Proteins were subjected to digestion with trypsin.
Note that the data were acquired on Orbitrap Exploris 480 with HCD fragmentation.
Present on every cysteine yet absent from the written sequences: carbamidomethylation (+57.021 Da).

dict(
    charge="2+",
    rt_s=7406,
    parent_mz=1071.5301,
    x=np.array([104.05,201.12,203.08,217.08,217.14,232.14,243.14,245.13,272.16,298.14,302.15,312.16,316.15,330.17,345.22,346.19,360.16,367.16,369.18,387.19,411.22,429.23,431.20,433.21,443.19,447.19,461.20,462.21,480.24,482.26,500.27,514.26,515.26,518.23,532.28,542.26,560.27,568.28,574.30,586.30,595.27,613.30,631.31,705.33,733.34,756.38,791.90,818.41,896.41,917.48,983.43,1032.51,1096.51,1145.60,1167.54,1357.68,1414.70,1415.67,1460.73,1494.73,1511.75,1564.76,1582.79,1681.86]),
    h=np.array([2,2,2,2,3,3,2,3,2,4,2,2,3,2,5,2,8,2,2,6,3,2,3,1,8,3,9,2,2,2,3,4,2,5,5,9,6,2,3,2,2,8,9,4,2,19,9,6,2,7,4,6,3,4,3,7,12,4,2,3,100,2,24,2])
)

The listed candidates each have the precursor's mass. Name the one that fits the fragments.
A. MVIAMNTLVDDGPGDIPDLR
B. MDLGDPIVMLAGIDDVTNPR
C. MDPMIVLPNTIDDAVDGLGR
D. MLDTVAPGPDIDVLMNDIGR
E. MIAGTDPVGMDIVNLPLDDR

The answer is D, MLDTVAPGPDIDVLMNDIGR. Per candidate, the matched b and y ions number 0 for A, 1 for B, 2 for C, 20 for D and 2 for E.

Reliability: 99%
Fragment matches: 1511.75 = y14, 1582.79 = y15, 756.38 = y14++, 1414.70 = y13, 461.20 = b4, 791.90 = y15++, 631.31 = b6, 542.26 = b5-H2O, 443.19 = b4-H2O, 360.16 = b3, 613.30 = b6-H2O, 917.48 = y8, 1357.68 = y12, 560.27 = b5, 387.19 = int DTVA, 1032.51 = y9, 818.41 = y7, 532.28 = a5, 345.22 = y3, 1145.60 = y10, 705.33 = y6, 298.14 = int DTV-H2O, 574.30 = y5, 316.15 = int DTV, 217.14 = a2, 245.13 = b2, 1494.73 = y14-NH3, 232.14 = y2, 1681.86 = y16, 217.08 = int DT, 595.27 = int PGPDID, 429.23 = int LDTV, 312.16 = int LDT-H2O, 272.16 = int TVA, 367.16 = int PGPD, 480.24 = int PGPDI, 201.12 = int TV, 330.17 = int LDT, 1564.76 = y15-H2O, 104.05 = immonium M, 433.21 = a4